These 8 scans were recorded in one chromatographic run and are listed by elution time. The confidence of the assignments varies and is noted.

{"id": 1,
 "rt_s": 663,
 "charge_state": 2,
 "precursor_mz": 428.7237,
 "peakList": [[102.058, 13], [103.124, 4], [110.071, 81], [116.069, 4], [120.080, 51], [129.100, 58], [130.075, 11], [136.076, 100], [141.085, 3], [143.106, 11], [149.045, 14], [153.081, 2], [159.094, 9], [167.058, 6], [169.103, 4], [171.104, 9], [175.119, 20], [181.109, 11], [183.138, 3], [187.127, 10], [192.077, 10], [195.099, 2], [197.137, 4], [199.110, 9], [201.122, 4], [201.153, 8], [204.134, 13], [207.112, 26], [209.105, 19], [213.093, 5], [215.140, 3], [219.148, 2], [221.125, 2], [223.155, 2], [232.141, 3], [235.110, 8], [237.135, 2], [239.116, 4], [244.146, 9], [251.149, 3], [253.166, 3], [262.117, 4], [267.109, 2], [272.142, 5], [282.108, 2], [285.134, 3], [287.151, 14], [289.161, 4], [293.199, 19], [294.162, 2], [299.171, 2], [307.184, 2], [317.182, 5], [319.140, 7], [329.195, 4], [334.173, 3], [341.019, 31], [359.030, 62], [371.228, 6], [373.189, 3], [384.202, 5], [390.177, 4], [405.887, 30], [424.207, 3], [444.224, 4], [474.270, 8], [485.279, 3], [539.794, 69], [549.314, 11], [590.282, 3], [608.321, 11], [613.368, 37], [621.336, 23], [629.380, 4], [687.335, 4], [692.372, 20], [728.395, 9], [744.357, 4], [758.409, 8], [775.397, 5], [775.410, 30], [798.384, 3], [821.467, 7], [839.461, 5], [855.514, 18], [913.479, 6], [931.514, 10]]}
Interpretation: YAFNGVGK isolated at M+1, 45%
Annotated peaks:
m/z 120.080: imm F
m/z 136.076: imm Y
m/z 204.134: y2+
m/z 207.112: a2+
m/z 235.110: b2+
m/z 319.140: internal FNG
m/z 390.177: internal AFNG
m/z 474.270: y5+
m/z 621.336: y6+
m/z 692.372: y7+

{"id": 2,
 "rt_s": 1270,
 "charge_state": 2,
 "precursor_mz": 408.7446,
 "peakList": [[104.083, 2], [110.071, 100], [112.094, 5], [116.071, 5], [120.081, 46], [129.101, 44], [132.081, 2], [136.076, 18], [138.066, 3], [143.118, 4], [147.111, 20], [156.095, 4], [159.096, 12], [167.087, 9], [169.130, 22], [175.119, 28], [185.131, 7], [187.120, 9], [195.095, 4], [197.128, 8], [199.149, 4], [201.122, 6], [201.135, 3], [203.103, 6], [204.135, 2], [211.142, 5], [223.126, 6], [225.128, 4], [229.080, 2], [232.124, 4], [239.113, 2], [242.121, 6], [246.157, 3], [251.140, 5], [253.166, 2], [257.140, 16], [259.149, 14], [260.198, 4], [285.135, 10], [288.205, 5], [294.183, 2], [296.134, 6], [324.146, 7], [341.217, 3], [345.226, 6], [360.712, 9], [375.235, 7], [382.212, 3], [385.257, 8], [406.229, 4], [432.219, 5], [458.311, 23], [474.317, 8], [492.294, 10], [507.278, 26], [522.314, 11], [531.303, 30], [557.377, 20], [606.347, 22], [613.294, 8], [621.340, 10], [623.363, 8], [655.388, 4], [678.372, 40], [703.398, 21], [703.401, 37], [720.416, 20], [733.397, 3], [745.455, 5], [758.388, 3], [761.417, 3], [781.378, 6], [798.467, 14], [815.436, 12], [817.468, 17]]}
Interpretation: LPVTTSAK, 80%
Annotated peaks:
m/z 129.101: y1-H2O+
m/z 147.111: y1+
m/z 201.122: y2-NH3+
m/z 211.142: b2+
m/z 406.229: y4+
m/z 507.278: y5+
m/z 606.347: y6+
m/z 703.398: y7+

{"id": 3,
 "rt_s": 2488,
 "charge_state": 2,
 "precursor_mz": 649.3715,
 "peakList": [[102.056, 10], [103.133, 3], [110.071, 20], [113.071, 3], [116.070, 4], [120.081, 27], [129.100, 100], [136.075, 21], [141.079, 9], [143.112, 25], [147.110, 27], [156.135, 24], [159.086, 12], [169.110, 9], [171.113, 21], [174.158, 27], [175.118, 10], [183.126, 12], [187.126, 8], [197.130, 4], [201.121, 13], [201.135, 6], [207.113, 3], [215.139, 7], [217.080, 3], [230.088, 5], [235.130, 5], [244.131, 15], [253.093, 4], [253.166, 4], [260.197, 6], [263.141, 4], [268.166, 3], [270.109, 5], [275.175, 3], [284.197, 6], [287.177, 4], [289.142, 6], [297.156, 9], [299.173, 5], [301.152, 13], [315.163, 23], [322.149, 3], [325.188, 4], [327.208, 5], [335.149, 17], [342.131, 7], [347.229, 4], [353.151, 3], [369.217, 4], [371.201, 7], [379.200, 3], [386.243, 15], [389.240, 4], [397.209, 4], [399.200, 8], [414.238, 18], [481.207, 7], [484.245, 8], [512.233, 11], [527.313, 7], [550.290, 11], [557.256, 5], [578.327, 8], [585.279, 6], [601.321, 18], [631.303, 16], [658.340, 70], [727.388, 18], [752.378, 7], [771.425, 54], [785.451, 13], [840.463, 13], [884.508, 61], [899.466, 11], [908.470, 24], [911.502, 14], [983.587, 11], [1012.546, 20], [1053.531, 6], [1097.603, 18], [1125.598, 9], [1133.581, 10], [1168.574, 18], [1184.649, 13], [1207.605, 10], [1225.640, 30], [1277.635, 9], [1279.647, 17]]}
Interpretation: ISNVLLGPDELK, 99%
Annotated peaks:
m/z 102.056: imm E
m/z 147.110: y1+
m/z 201.121: b2+
m/z 260.197: y2+
m/z 268.166: internal LGP
m/z 270.109: internal GPD
m/z 284.197: internal LLG
m/z 297.156: b3-H2O+
m/z 301.152: internal SNV
m/z 315.163: b3+
m/z 342.131: internal PDE
m/z 389.240: y3+
m/z 397.209: b4-NH3+
m/z 414.238: b4+
m/z 527.313: b5+
m/z 601.321: y5+
m/z 658.340: y6+
m/z 771.425: y7+
m/z 884.508: y8+
m/z 983.587: y9+
m/z 1097.603: y10+
m/z 1184.649: y11+

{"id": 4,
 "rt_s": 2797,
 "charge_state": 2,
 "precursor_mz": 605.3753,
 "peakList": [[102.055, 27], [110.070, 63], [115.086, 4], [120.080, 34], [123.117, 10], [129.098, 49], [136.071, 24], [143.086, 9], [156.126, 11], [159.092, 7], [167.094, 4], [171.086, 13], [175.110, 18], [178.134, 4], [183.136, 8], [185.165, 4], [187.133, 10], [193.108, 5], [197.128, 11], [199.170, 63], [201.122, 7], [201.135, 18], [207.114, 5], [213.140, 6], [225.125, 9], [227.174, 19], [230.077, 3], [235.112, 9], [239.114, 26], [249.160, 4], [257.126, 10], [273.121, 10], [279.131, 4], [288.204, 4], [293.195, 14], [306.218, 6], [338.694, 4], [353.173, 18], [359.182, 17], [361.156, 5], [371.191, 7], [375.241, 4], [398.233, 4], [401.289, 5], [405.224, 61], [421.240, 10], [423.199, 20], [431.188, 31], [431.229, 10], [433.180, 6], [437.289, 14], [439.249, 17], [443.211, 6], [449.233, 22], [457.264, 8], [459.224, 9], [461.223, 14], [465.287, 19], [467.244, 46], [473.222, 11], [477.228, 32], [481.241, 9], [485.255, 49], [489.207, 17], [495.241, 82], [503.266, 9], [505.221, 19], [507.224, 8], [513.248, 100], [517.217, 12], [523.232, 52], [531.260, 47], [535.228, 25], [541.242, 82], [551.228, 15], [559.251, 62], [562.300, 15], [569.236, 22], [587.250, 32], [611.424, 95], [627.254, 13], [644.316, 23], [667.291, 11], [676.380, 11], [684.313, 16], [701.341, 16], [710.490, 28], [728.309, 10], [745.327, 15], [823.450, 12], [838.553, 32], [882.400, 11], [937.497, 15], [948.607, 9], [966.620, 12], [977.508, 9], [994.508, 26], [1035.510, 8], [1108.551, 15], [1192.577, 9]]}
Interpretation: ELQQVPILLR isolated at M+1, 60%; alternatively ELQQVPLLLR isolated at M+1, 20%
These differ only by I and L, which have the same mass.
Annotated peaks, assuming the first:
m/z 102.055: a1+
m/z 225.125: b2-H2O+
m/z 288.204: y2+
m/z 306.218: y5++
m/z 371.191: b3+
m/z 401.289: y3+
m/z 481.241: b4-H2O+
m/z 611.424: y5+
m/z 710.490: y6+
m/z 838.553: y7+
m/z 966.620: y8+

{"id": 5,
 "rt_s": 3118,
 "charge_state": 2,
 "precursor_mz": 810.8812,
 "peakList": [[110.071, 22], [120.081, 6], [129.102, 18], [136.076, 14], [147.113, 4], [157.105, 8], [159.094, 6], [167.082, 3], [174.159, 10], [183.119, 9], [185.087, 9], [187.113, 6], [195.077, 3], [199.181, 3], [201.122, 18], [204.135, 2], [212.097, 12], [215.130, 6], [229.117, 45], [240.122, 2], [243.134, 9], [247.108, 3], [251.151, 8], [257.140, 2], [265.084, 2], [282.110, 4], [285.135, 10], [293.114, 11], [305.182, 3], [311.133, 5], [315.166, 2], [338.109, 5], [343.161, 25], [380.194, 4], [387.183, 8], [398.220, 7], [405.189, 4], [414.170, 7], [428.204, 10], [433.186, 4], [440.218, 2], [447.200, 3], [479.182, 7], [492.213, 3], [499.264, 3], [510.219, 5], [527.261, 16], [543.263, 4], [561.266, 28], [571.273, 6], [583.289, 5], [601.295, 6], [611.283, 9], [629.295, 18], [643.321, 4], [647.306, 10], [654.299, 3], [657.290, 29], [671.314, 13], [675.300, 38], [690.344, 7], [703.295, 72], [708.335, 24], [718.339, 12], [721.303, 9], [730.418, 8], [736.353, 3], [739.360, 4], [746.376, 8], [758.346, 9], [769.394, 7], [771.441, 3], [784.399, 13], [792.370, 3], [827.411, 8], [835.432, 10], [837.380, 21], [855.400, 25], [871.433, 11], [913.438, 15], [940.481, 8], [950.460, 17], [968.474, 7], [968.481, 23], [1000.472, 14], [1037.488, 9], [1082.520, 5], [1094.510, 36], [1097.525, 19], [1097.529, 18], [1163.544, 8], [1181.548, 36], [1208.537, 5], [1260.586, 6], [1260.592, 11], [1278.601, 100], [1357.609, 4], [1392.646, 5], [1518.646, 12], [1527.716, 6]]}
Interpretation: LDNPSGSLEFHLEY, 99%
Annotated peaks:
m/z 110.071: imm H
m/z 120.081: imm F
m/z 136.076: imm Y
m/z 201.122: a2+
m/z 229.117: b2+
m/z 243.134: internal LE
m/z 251.151: internal HL
m/z 257.140: internal FH-CO
m/z 285.135: internal FH
m/z 293.114: y2-H2O+
m/z 315.166: a3+
m/z 343.161: b3+
m/z 380.194: internal HLE
m/z 398.220: internal FHL
m/z 440.218: b4+
m/z 510.219: b5-NH3+
m/z 527.261: internal LEFH
m/z 543.263: y4-H2O+
m/z 561.266: y4+
m/z 571.273: internal PSGSLE
m/z 647.306: b12-NH3++
m/z 708.335: y5+
m/z 837.380: y6+
m/z 913.438: b9+
m/z 950.460: y7+
m/z 1037.488: y8+
m/z 1094.510: y9+
m/z 1163.544: y10-H2O+
m/z 1181.548: y10+
m/z 1260.592: y11-H2O+
m/z 1278.601: y11+
m/z 1392.646: y12+

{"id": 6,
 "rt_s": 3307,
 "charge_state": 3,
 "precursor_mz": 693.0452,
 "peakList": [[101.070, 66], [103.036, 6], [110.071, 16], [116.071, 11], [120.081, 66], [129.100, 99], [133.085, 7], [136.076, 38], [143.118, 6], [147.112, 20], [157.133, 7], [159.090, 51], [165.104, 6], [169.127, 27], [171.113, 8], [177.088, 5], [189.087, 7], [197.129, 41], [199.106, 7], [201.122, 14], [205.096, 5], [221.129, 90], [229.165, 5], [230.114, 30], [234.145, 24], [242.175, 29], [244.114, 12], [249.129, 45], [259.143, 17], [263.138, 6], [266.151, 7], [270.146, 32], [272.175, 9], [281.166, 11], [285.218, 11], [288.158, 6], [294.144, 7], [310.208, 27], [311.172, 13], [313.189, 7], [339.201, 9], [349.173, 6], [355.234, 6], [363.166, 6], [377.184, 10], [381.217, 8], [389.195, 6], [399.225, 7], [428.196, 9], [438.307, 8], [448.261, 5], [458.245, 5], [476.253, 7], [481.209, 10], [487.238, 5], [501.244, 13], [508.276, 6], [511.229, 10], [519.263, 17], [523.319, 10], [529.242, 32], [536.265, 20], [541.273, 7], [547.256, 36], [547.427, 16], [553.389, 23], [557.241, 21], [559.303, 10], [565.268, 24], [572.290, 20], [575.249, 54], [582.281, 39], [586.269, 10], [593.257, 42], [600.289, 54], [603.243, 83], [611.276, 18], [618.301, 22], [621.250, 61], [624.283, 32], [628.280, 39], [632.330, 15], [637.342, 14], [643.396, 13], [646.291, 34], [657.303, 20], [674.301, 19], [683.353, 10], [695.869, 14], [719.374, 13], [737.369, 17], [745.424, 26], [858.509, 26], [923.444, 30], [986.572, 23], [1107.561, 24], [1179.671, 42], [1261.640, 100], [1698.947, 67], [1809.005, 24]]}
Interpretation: TFQPVLKPLQWISTSDSK isolated at M+2, 90%
Annotated peaks:
m/z 101.070: imm Q
m/z 120.081: imm F
m/z 147.112: y1+
m/z 159.090: imm W
m/z 221.129: a2+
m/z 234.145: y2+
m/z 339.201: internal PLQ
m/z 349.173: y3+
m/z 377.184: b3+
m/z 399.225: b7-NH3++
m/z 438.307: internal PVLK
m/z 624.283: y6+
m/z 737.369: y7+
m/z 923.444: y8+
m/z 1261.640: y11+
m/z 1698.947: y15+
m/z 1809.005: y16-H2O+

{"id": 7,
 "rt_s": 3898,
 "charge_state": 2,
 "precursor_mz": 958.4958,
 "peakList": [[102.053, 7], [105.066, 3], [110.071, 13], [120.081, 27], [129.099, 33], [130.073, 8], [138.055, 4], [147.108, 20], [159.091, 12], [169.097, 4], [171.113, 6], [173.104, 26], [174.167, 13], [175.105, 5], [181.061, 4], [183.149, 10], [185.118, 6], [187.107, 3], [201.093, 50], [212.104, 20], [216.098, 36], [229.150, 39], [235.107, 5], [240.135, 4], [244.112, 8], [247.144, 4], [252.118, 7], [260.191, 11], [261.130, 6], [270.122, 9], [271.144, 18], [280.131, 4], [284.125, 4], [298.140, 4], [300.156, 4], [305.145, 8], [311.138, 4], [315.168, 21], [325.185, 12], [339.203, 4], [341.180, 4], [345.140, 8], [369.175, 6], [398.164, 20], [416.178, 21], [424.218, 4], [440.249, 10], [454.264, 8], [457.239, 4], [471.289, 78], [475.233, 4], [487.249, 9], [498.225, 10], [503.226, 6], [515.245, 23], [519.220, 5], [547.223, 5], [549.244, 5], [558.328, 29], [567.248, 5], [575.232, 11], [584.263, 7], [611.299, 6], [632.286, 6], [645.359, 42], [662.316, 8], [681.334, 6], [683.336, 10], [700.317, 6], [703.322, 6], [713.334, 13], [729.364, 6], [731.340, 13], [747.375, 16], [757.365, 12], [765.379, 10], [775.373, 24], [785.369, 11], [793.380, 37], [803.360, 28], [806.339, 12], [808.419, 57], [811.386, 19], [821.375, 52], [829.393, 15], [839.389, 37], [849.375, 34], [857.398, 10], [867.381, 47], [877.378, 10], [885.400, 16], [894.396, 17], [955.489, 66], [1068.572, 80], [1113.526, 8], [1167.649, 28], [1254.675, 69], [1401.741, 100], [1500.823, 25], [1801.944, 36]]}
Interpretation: AESQVFSVLFYSSPNLK, 99%
Annotated peaks:
m/z 120.081: imm F
m/z 315.168: internal SQV
m/z 325.185: internal PNL
m/z 345.140: internal ESQ
m/z 398.164: b4-H2O+
m/z 416.178: b4+
m/z 454.264: y4-NH3+
m/z 471.289: y4+
m/z 487.249: a5+
m/z 498.225: b5-NH3+
m/z 515.245: b5+
m/z 558.328: y5+
m/z 645.359: y6+
m/z 662.316: b6+
m/z 731.340: b7-H2O+
m/z 808.419: y7+
m/z 955.489: y8+
m/z 1068.572: y9+
m/z 1167.649: y10+
m/z 1254.675: y11+
m/z 1401.741: y12+
m/z 1500.823: y13+

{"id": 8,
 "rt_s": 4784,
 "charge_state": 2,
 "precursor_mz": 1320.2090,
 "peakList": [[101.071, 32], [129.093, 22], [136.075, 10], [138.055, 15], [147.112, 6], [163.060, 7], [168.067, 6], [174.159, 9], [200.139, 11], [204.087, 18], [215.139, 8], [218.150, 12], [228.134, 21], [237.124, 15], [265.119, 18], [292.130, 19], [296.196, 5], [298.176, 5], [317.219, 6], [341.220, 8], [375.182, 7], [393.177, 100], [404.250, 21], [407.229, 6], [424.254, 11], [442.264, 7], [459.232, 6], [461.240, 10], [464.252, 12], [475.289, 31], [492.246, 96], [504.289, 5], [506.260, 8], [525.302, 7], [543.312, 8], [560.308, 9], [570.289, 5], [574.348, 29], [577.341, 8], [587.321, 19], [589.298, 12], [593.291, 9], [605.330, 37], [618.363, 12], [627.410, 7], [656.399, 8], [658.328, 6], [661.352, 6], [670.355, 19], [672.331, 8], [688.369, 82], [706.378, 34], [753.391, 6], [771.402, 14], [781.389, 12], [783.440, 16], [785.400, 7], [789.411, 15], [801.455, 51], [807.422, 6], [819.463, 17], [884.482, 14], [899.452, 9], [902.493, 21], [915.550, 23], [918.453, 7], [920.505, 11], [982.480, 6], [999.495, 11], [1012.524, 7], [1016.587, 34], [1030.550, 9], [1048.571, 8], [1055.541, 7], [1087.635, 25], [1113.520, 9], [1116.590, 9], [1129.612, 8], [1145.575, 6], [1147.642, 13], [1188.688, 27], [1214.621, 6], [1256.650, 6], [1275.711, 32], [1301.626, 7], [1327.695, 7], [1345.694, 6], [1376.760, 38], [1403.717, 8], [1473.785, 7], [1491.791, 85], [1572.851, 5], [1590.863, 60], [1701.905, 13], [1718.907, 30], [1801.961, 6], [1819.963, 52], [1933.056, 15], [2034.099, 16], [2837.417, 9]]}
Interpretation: TYQVITLTQVDTSTATLLDVASVAK isolated at M+1, 99%
Annotated peaks:
m/z 101.071: imm Q
m/z 136.075: imm Y
m/z 147.112: y1+
m/z 200.139: y2-H2O+
m/z 215.139: internal IT
m/z 218.150: y2+
m/z 228.134: internal QV
m/z 237.124: a2+
m/z 265.119: b2+
m/z 292.130: internal YQ
m/z 317.219: y3+
m/z 341.220: internal QVI
m/z 393.177: b3+
m/z 404.250: y4+
m/z 442.264: internal QVIT
m/z 464.252: a4+
m/z 475.289: y5+
m/z 492.246: b4+
m/z 574.348: y6+
m/z 587.321: b5-H2O+
m/z 605.330: b5+
m/z 688.369: b6-H2O+
m/z 706.378: b6+
m/z 801.455: b7-H2O+
m/z 819.463: b7+
m/z 902.493: b8-H2O+
m/z 915.550: y9+
m/z 920.505: b8+
m/z 1016.587: y10+
m/z 1030.550: b9-H2O+
m/z 1048.571: b9+
m/z 1087.635: y11+
m/z 1129.612: b10-H2O+
m/z 1147.642: b10+
m/z 1188.688: y12+
m/z 1275.711: y13+
m/z 1345.694: b12-H2O+
m/z 1376.760: y14+
m/z 1473.785: y15-H2O+
m/z 1491.791: y15+
m/z 1572.851: y16-H2O+
m/z 1590.863: y16+
m/z 1701.905: y17-NH3+
m/z 1718.907: y17+
m/z 1801.961: y18-H2O+
m/z 1819.963: y18+
m/z 1933.056: y19+
m/z 2034.099: y20+

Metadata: The digest was prepared with trypsin.